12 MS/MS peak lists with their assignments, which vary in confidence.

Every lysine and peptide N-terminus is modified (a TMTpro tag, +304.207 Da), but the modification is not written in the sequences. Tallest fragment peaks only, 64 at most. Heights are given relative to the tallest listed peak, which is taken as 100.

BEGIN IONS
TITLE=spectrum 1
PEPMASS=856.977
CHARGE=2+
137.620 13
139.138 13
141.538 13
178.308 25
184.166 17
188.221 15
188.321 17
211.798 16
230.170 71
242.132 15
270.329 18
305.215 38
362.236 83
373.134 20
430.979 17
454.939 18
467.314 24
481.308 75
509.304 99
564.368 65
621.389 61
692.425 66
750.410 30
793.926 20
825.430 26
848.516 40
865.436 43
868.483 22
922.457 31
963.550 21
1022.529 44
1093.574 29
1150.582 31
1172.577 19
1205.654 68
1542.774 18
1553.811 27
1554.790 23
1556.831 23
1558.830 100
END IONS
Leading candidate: no reliable match
Neutral mass: 1711.939 Da

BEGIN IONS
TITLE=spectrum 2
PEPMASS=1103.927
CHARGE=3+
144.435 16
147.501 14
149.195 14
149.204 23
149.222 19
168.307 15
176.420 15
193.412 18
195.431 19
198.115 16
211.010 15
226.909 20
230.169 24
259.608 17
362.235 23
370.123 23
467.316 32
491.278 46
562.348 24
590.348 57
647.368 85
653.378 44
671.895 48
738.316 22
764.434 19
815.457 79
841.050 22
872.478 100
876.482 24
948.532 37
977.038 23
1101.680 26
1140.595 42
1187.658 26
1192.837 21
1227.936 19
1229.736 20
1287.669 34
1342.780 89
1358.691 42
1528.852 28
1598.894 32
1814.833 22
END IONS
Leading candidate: unidentified
Neutral mass: 3308.759 Da

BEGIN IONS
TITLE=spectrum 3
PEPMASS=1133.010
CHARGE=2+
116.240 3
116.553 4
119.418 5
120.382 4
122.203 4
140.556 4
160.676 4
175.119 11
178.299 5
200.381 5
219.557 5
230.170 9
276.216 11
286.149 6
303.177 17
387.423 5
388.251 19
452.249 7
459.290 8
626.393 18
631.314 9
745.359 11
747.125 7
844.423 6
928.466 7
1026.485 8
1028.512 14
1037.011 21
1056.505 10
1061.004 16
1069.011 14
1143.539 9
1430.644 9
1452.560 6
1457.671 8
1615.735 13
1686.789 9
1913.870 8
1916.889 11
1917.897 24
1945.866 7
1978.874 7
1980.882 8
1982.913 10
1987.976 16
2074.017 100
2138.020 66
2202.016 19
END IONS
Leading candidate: no confident match
Neutral mass: 2264.005 Da

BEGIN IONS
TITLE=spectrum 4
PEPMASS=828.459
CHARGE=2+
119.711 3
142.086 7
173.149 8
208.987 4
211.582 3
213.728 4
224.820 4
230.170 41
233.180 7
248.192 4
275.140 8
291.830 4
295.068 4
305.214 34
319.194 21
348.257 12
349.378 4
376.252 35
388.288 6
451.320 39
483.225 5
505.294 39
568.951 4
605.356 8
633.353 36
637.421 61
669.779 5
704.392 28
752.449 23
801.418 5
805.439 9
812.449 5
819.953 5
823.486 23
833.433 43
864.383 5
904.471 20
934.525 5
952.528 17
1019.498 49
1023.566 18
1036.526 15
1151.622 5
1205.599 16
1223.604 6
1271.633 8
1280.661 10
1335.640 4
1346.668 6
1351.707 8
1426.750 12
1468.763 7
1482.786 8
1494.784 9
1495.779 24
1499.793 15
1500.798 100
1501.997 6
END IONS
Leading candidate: AEQGGESLEK (prob. 50%)
Neutral mass: 1654.903 Da
Marked peaks:
- y(1), 451.320
- y(7), 1023.566
- y(8), 1151.622
- y(9), 1280.661
- b(1), 376.252
- b(2), 505.294
- b(3), 633.353
- b(9), 1205.599
- a(1), 348.257
- a(3), 605.356
- precursor-NH3++, 819.953
- intact tag, 305.214

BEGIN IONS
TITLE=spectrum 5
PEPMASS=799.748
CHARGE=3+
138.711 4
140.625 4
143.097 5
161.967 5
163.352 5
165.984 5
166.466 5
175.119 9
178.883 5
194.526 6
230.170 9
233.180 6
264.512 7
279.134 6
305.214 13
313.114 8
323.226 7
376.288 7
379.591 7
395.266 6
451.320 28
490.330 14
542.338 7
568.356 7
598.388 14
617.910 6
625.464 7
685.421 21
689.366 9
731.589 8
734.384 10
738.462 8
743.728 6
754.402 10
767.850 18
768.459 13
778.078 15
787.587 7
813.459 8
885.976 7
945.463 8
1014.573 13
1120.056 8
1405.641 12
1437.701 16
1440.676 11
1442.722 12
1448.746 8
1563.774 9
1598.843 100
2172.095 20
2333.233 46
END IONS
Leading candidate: not identified
Neutral mass: 2396.222 Da

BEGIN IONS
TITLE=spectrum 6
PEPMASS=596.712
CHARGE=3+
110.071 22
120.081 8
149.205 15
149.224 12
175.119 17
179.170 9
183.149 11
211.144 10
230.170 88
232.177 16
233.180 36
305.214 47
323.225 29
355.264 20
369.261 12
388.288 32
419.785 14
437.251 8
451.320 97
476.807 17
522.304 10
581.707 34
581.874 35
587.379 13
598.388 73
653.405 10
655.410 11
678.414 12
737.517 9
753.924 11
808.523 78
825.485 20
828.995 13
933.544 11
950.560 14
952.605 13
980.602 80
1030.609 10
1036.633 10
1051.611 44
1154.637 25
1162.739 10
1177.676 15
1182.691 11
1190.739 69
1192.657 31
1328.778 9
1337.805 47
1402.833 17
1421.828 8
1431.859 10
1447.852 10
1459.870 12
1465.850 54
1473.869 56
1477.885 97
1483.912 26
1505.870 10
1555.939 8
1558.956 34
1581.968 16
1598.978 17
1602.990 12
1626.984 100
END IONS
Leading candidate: no peptide assigned
Neutral mass: 1787.114 Da

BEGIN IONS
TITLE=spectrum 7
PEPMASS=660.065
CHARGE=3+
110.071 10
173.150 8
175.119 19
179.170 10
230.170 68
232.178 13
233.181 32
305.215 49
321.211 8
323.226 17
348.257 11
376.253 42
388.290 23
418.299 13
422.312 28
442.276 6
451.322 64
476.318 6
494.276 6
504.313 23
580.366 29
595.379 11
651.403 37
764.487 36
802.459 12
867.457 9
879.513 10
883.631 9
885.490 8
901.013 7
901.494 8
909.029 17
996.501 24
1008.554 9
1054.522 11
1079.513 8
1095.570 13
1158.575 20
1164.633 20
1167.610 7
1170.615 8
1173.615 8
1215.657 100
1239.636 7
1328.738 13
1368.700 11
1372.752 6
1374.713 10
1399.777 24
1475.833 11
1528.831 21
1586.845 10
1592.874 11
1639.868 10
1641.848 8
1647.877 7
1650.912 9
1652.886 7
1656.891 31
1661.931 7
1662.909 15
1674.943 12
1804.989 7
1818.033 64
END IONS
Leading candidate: AQSFEEVKK (prob. 85%)
Molecular formula: C71[13C]21H151N15[15N]6O25; Monoisotopic mass: 1977.1717 Da; Share of listed intensity explained: 21%; Bonds covered: 6 of 8; Neutral mass: 1977.173 Da
Marked peaks:
- y(1), 451.322
- y(2), 883.631
- b(1), 376.253
- b(2), 504.313
- b(5), 867.457
- b(6), 996.501
- b(7), 1095.570
- a(1), 348.257
- a(2), 476.318
- intact tag, 305.215

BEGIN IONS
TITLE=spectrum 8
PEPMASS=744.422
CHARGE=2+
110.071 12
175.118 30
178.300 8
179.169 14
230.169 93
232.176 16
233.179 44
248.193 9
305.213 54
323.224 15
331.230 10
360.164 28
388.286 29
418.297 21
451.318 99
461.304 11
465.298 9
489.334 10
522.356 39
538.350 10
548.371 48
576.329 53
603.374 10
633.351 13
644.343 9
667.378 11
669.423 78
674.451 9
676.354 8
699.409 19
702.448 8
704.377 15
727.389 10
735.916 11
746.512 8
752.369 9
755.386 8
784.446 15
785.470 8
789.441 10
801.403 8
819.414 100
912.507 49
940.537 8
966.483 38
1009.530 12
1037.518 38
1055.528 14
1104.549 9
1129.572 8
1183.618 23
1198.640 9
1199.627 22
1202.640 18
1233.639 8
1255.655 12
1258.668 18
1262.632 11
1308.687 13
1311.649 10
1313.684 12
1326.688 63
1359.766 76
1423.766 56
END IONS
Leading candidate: NTPSDFAK (prob. 55%)
Neutral mass: 1486.829 Da
Marked peaks:
- y(1), 451.318
- y(2), 522.356
- y(3), 669.423
- y(4), 784.446
- b(5), 819.414
- b(6), 966.483
- b(7), 1037.518
- b(5)-H2O, 801.403
- a(7), 1009.530
- intact tag, 305.213

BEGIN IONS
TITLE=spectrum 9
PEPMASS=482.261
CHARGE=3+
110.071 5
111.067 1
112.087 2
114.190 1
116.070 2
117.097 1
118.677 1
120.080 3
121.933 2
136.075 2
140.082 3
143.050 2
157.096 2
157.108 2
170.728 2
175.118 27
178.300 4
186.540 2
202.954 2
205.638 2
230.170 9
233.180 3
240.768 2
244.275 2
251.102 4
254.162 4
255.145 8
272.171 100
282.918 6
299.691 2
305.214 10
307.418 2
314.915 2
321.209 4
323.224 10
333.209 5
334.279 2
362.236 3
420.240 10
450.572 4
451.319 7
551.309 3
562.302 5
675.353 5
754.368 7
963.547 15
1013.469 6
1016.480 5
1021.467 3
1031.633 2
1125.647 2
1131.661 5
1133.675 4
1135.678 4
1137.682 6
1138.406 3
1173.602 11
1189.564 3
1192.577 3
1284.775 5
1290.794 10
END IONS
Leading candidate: no peptide assigned
Neutral mass: 1443.761 Da

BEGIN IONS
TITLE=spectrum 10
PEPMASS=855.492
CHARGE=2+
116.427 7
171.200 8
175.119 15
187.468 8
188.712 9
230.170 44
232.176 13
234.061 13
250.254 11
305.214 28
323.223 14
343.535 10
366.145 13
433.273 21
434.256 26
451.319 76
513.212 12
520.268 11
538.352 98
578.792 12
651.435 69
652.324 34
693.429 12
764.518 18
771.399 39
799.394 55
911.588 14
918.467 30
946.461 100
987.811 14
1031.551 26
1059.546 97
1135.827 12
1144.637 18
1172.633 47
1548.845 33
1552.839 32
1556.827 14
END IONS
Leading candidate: unidentified
Neutral mass: 1708.969 Da

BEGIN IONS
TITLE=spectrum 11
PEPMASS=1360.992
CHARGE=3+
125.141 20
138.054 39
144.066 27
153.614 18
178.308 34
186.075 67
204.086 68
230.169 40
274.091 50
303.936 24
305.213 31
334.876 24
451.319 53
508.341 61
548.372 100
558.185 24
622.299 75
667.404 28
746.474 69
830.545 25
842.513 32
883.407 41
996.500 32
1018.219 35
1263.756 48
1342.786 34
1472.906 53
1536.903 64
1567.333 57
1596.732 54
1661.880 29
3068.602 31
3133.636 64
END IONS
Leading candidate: unidentified
Neutral mass: 4079.954 Da

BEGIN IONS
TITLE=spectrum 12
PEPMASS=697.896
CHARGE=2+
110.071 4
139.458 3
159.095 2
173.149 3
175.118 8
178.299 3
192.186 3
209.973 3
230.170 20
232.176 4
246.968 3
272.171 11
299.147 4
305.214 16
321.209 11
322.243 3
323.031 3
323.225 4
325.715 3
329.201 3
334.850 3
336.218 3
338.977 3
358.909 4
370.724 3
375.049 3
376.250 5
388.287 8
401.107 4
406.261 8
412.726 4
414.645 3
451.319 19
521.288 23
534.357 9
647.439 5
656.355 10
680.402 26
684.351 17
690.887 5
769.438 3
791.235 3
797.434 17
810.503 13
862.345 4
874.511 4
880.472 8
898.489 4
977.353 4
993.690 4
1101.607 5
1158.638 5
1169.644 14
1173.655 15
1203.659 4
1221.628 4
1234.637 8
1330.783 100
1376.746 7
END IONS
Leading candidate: unassigned
Neutral mass: 1393.777 Da

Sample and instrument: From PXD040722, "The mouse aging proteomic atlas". Sampled organism(s): Mus musculus. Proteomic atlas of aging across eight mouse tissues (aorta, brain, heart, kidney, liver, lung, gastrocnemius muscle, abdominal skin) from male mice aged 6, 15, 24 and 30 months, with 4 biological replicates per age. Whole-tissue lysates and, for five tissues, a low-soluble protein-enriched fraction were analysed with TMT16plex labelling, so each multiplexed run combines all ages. The digestion used trypsin. These spectra were measured on Orbitrap Fusion Lumos.